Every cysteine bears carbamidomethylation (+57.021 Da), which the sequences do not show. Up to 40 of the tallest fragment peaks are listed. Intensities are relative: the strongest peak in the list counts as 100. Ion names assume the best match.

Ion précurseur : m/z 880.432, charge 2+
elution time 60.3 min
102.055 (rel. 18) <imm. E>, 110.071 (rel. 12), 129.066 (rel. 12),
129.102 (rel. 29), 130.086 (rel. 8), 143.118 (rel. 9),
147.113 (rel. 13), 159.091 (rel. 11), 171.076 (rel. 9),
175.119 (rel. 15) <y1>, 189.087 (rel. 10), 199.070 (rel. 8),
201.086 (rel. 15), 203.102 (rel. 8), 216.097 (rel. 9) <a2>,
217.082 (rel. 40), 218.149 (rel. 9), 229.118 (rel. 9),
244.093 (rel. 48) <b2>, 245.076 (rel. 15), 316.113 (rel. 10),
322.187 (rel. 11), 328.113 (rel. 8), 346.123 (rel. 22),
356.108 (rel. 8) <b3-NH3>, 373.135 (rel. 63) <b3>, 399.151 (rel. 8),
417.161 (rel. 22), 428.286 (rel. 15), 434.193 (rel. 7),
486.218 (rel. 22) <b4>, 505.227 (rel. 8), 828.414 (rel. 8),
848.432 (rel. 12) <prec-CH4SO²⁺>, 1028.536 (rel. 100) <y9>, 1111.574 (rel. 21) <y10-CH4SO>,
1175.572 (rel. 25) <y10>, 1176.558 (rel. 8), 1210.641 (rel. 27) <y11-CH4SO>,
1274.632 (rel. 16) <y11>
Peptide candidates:
#1 NEEIVM[Oxidation]PEEQTGLVR 0.90
Chemical formula: C73H122N20O28S; Share of listed intensity explained: 53%; Bond coverage: 6 of 14; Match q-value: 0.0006; Species: Homo sapiens

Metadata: Material from Homo sapiens was analysed. Sample conditions: strain: VCaP; material: prostate cancer cell line. Protein cleavage by trypsin. Run on Q Exactive Plus, fragmented with HCD.